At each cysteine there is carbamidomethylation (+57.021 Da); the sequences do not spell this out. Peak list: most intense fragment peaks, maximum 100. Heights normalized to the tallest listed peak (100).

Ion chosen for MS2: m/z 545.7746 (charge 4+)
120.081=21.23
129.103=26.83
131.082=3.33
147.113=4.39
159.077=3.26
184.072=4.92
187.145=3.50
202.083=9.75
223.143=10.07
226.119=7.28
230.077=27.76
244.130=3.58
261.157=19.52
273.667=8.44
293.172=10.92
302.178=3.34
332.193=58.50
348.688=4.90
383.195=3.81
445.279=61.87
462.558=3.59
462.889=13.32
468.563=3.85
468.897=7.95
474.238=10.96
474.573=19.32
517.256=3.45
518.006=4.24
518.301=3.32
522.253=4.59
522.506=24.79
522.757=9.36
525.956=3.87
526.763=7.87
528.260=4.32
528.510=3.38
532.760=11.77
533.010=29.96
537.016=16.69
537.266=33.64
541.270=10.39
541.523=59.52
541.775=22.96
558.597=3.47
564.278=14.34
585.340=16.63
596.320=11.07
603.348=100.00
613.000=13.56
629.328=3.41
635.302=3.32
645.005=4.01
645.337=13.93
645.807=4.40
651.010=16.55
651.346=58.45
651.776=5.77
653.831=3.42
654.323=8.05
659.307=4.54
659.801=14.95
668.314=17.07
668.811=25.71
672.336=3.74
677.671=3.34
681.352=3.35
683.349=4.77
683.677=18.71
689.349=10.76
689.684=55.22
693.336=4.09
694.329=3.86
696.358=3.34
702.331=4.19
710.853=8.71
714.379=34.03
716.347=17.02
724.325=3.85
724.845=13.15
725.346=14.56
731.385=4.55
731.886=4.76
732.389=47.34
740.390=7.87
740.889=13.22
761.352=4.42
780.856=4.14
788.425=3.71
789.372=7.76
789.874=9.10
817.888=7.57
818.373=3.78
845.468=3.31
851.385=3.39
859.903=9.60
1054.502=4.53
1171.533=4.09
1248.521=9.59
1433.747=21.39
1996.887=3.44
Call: NDDDKLTEKEFIEGTLANK, 99%
Mods: none; Elemental formula: C93H150N24O36; Calculated mass: 2179.0645 Da; Precursor mass error: +2.2 ppm; Bonds covered: 11 of 18; Source protein: Recoverin (RCVRN, P35243); Species: Homo sapiens
Matched peaks: y1 at 147.113, y2 at 261.157, y2 2+ at 131.082, y3 at 332.193, y4 at 445.279, y4 2+ at 223.143, y5 2+ at 273.667, y6 at 603.348, y6 2+ at 302.178, y7 at 732.389, y8 at 845.468, y13 2+ at 740.390, y17 3+ at 651.010, y18 3+ at 689.349, b2 at 230.077, b11 2+ at 668.314, b12 2+ at 724.845, b13 2+ at 789.372, b14 2+ at 817.888, y1-H2O at 129.103, y2-NH3 at 244.130, y6-H2O at 585.340, y6-H2O 2+ at 293.172, y7-H2O at 714.379, y12-NH3 2+ at 681.352, y13-H2O 2+ at 731.385, y14-NH3 2+ at 788.425, b11-H2O 2+ at 659.307, b11-NH3 2+ at 659.801, b13-NH3 2+ at 780.856, a2 at 202.083, p-H2O 4+ at 541.270, p-NH3 4+ at 541.523, int GT at 159.077, int KEFI at 518.301, imm F at 120.081, p-NH3 4+ 13C at 541.775, b11 2+ 13C at 668.811, b12 2+ 13C at 725.346, y13-H2O 2+ 13C at 731.886, y13 2+ 13C at 740.889, b13 2+ 13C at 789.874

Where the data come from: The analysed material came from Homo sapiens. Digested with trypsin. Ions fragmented via HCD.